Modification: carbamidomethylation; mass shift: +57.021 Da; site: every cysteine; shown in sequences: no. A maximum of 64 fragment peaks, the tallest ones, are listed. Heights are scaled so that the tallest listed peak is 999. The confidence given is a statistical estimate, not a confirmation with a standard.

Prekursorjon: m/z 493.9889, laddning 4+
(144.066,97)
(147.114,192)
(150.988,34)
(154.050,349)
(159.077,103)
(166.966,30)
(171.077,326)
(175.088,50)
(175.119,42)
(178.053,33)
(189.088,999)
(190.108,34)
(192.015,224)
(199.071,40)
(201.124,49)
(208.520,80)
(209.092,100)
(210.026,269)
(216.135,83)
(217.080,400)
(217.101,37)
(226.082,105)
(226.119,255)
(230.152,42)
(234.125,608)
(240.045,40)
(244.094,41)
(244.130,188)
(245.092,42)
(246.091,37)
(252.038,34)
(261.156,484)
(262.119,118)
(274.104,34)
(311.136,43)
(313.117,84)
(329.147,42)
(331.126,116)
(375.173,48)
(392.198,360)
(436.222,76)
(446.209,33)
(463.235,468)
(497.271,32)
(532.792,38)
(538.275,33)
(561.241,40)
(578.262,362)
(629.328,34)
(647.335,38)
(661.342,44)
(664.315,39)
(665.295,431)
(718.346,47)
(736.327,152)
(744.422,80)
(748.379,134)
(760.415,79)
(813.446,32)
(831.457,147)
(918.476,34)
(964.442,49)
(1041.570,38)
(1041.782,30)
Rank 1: SENFSSKTKDLASN(+0.98)AMNK
Reliability: 99%
Competing matches: -
Modified residues: deamidation on N14 | Formula: C81H133N23O32S | Theoretical neutral mass: 1971.9208 Da | Precursor mass error: +2.9 ppm | Share of listed intensity explained: 66% | Bond coverage: 12 of 17
Peak labels:
  147.114 y(1) +K
  261.156 y(2) +N
  392.198 y(3) +M
  463.235 y(4) +A
  578.262 y(5) +N(+0.98)
  665.295 y(6) +S
  736.327 y(7) +A
  964.442 y(9) +DL
  661.342 y(12)^2 +KTK
  748.379 y(14)^2 +SS
  217.080 b(2) +SE
  331.126 b(3) +N
  244.130 y(2)-NH3
  375.173 y(3)-NH3
  446.209 y(4)-NH3
  561.241 y(5)-NH3
  199.071 b(2)-H2O
  313.117 b(3)-H2O
  189.088 a(2)
  159.077 int(AS)
  216.135 int(SK)
  226.082 int(EN-H2O)
  230.152 int(KT)
  234.125 int(NF-CO)
  244.094 int(EN)
  246.091 int(MN)
  262.119 int(NF)
  274.104 int(ASN(+0.98))

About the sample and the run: Proteins were cut into peptides with trypsin. Instrument used: Q Exactive HF. Fragmentation used: HCD.